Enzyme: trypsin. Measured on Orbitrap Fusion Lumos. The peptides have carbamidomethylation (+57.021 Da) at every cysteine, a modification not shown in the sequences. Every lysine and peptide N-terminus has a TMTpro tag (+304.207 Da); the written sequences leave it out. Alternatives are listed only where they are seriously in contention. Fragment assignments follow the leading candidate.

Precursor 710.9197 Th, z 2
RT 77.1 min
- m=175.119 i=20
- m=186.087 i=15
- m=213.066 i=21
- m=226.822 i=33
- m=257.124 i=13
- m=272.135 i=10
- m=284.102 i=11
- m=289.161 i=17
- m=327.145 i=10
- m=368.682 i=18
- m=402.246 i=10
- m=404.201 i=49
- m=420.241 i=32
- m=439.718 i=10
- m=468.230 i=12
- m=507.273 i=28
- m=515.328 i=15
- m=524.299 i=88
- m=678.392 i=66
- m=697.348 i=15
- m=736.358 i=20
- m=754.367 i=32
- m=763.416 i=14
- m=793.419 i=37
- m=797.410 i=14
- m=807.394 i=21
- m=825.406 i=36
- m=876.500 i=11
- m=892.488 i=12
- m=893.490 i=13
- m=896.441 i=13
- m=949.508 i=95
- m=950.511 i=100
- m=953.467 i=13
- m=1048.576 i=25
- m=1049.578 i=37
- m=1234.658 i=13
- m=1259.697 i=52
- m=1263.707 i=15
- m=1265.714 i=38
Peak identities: 175.119 is y1, 763.416 is b4, 876.500 is b5
Potential peptides:
#1 ELSELIGVTR [high, 90%]
Elemental formula: C56[13C]7H110N14[15N]2O20
Calculated monoisotopic mass: 1419.8258 Da
Error: -0.7 ppm
Matched intensity: 4%
Cleavages seen: 3 of 9
Neutral mass: 1419.825 Da
Order not fixed by the main ion series: E1-E4, I6-T9